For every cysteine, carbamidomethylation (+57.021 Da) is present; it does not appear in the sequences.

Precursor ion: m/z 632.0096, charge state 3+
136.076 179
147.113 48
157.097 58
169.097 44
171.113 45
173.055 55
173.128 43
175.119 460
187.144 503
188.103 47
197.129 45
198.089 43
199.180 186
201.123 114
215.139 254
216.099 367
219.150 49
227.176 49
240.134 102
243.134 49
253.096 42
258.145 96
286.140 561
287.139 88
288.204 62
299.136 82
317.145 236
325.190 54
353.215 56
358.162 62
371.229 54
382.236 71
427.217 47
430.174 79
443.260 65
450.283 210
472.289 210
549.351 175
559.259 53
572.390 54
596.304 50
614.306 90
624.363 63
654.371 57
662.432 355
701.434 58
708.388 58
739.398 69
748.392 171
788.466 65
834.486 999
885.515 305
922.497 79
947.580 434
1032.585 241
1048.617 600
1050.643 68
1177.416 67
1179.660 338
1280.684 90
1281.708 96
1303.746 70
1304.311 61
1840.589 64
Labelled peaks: 171.11 = LG internal, 173.06 = b2, 175.12 = y1, 187.14 = IT-CO internal, 188.10 = TN-CO internal, 197.13 = IT-H2O internal, 198.09 = TN-H2O internal, 199.18 = II-CO internal, 215.14 = IT internal, 216.10 = TN internal, 227.18 = II internal, 258.15 = a3, 286.14 = b3, 299.14 = TNT-H2O internal, 317.15 = TNT internal, 450.28 = y3, 549.35 = y4, 596.30 = b6-H2O, 614.31 = b6, 662.43 = y5, 739.40 = y13-H2O++, 748.39 = y13++, 834.49 = y7, 947.58 = y8, 1048.62 = y9, 1179.66 = y10, 1280.68 = y11
Matches:
1. GDIITNTMTLGDIVFKR [high]
Formula: C83H140N22O26S
Mass error: +2.1 ppm
Bond coverage: 12 of 16
Organism: Homo sapiens
Neutral mass: 1893.007 Da

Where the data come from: Sampled organism(s): Homo sapiens. Fragmentation technique: HCD.